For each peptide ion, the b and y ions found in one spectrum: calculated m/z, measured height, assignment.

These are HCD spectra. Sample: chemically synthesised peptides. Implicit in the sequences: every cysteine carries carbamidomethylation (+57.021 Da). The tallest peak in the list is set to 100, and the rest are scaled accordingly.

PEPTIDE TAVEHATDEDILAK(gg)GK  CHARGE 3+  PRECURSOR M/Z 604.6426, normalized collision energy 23
• {147.113, 2} = y1
• {173.092, 11} = b2
• {204.134, 13} = y2
• {259.158, 1} = y4^2+
• {272.160, 2} = b3
• {315.700, 20} = y5^2+
• {372.242, 7} = y6^2+
• {413.190, 2} = b8^2+
• {429.756, 2} = y7^2+
• {446.272, 27} = y3
• {477.712, 4} = b9^2+
• {494.277, 2} = y8^2+
• {517.309, 100} = y4
• {535.225, 53} = b10^2+
• {538.262, 2} = b5
• {591.767, 38} = b11^2+
• {609.299, 2} = b6
• {630.393, 98} = y5
• {648.309, 16} = b12^2+
• {683.828, 5} = b13^2+
• {706.362, 3} = y12^2+
• {710.347, 2} = b7
• {743.477, 9} = y6
• {770.884, 6} = y13^2+
• {804.897, 6} = b14^2+
• {820.418, 25} = y14^2+
• {825.374, 5} = b8
• {833.408, 1} = b15^2+
• {855.936, 3} = y15^2+
• {858.504, 5} = y7
• {954.416, 5} = b9
• {1069.443, 66} = b10
• {1182.527, 34} = b11
• {1295.611, 2} = b12

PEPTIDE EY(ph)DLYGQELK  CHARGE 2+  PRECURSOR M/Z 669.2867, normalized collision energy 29
• {147.113, 9} = y1
• {260.197, 14} = y2
• {373.080, 6} = b2
• {389.239, 9} = y3
• {488.106, 21} = b3
• {517.298, 6} = y4
• {574.320, 100} = y5
• {601.191, 9} = b4
• {737.383, 83} = y6
• {764.254, 2} = b5
• {850.467, 17} = y7
• {965.494, 25} = y8
• {1078.376, 1} = b8
• {1208.523, 3} = y9

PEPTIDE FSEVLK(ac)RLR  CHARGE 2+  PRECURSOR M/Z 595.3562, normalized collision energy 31
• {175.119, 95} = y1
• {235.108, 30} = b2
• {288.203, 39} = y2
• {364.150, 55} = b3
• {413.785, 100} = y6^2+
• {463.219, 40} = b4
• {478.306, 21} = y7^2+
• {521.822, 47} = y8^2+
• {614.410, 9} = y4
• {727.494, 13} = y5
• {826.562, 10} = y6
• {902.509, 40} = b7
• {955.605, 10} = y7
• {1015.594, 40} = b8

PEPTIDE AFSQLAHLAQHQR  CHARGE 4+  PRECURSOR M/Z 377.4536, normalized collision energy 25
• {175.119, 10} = y1
• {219.113, 14} = b2
• {220.622, 2} = y3^2+
• {297.163, 4} = y7^3+
• {303.178, 13} = y2
• {320.842, 3} = y8^3+
• {376.712, 11} = y6^2+
• {401.223, 4} = y10^3+
• {430.234, 35} = y11^3+
• {440.236, 20} = y3
• {445.241, 49} = y7^2+
• {479.257, 7} = y12^3+
• {480.760, 55} = y8^2+
• {537.302, 100} = y9^2+
• {568.295, 13} = y4
• {601.331, 16} = y10^2+
• {618.325, 2} = b6
• {639.332, 40} = y5
• {644.847, 34} = y11^2+
• {752.416, 28} = y6
• {889.475, 3} = y7

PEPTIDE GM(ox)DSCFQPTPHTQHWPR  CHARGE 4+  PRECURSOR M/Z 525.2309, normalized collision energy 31
• {175.119, 2} = y1
• {199.108, 6} = y4^3+
• {205.064, 7} = b2
• {272.172, 16} = y2
• {298.159, 1} = y4^2+
• {320.091, 6} = b3
• {407.123, 5} = b4
• {419.548, 7} = y10^3+
• {458.251, 9} = y3
• {481.241, 16} = y7^2+
• {529.768, 100} = y8^2+
• {567.154, 26} = b5
• {580.291, 10} = y9^2+
• {595.310, 7} = y4
• {628.818, 61} = y10^2+
• {714.222, 8} = b6
• {723.369, 6} = y5
• {766.381, 5} = y12^2+
• {824.416, 17} = y6
• {961.475, 6} = y7
• {1058.528, 14} = y8
• {1256.628, 2} = y10

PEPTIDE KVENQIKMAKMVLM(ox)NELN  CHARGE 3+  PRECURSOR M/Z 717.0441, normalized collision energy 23
• {133.061, 100} = y1
• {246.145, 36} = y2
• {585.837, 5} = b10^2+
• {651.357, 14} = b11^2+
• {700.891, 23} = b12^2+
• {749.350, 14} = y6
• {757.433, 18} = b13^2+
• {830.951, 14} = b14^2+
• {887.972, 18} = b15^2+
• {952.494, 95} = b16^2+
• {961.481, 5} = y16^2+
• {1009.036, 73} = b17^2+

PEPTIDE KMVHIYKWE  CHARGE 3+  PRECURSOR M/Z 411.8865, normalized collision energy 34
• {148.060, 64} = y1
• {248.639, 11} = b4^2+
• {260.143, 3} = b2
• {334.140, 64} = y2
• {359.211, 10} = b3
• {369.695, 5} = y5^2+
• {386.712, 2} = b6^2+
• {438.224, 100} = y6^2+
• {450.760, 2} = b7^2+
• {462.235, 43} = y3
• {487.758, 13} = y7^2+
• {496.270, 41} = b4
• {553.279, 28} = y8^2+
• {609.354, 7} = b5
• {625.298, 48} = y4
• {738.382, 16} = y5
• {772.417, 7} = b6
• {875.441, 8} = y6

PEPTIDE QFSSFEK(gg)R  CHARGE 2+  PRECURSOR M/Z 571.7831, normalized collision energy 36
• {175.119, 23} = y1
• {347.188, 3} = y4^2+
• {363.166, 3} = b3
• {390.704, 2} = y5^2+
• {417.257, 35} = y2
• {546.299, 30} = y3
• {693.368, 40} = y4
• {780.400, 40} = y5
• {867.432, 100} = y6
• {968.447, 1} = b7
• {1014.500, 14} = y7

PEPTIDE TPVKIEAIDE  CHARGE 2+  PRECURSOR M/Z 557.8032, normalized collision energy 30
• {148.060, 34} = y1
• {199.108, 11} = b2
• {263.087, 100} = y2
• {298.176, 9} = b3
• {370.221, 10} = b7^2+
• {376.171, 4} = y3
• {426.763, 5} = b8^2+
• {447.209, 3} = y4
• {484.277, 25} = b9^2+
• {507.279, 21} = y9^2+
• {539.355, 10} = b5
• {668.398, 16} = b6
• {739.435, 58} = b7
• {817.430, 7} = y7
• {852.519, 54} = b8
• {916.499, 9} = y8
• {967.546, 13} = b9
• {1013.551, 3} = y9